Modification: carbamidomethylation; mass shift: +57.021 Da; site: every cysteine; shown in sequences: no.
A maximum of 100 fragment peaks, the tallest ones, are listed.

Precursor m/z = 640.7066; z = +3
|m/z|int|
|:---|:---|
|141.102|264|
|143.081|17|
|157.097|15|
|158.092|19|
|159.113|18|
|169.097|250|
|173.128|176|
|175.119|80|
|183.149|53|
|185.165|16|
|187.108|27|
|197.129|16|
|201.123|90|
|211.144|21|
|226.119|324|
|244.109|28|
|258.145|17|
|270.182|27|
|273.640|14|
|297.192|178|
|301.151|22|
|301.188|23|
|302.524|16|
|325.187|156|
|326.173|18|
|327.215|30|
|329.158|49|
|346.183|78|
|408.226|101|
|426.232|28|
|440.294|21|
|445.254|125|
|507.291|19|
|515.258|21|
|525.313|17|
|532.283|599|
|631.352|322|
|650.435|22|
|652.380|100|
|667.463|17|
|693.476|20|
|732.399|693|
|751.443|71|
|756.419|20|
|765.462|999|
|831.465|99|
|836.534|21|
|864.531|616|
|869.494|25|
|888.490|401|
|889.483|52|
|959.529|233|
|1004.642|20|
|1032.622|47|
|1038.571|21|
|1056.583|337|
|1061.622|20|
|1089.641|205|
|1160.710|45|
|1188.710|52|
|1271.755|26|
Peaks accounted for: {"175.12": "y1", "346.18": "y3", "445.25": "y4", "532.28": "y5", "631.35": "y6", "732.40": "y7", "831.47": "y8", "888.49": "y9", "959.53": "y10", "1056.58": "y11", "327.22": "b3", "440.29": "b4", "650.44": "b6", "765.46": "b7", "864.53": "b8", "1032.62": "b10", "1089.64": "b11", "1188.71": "b12", "158.09": "y1-NH3", "329.16": "y3-NH3", "515.26": "y5-NH3", "1038.57": "y11-H2O", "1271.76": "b13-H2O", "836.53": "a8", "1160.71": "a12", "141.10": "int(PA-CO)", "157.10": "int(GV)", "159.11": "int(VS-CO)", "169.10": "int(PA)", "173.13": "int(VT-CO)", "183.15": "int(LP-CO)", "187.11": "int(VS)", "197.13": "int(VP)", "201.12": "int(VT)", "211.14": "int(LP)", "226.12": "int(PAG)", "258.15": "int(GVT)", "301.15": "int(SVN)", "325.19": "int(VPAG)", "326.17": "int(PID)", "426.23": "int(PAGVT)"}
Ranked matches:
1. IGRLPIDVPAGVTVSVNGR	0.99
Modifications: none; Precursor mass error: +1.4 ppm; Share of listed intensity explained: 89%; Order not fixed by the main ion series: I1-R3, P5-I6, N17-G18

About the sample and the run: Species of origin: Microbacterium sp. Sample conditions: strain: HG3. For digestion, trypsin was used. Acquisition was done on Q Exactive HF.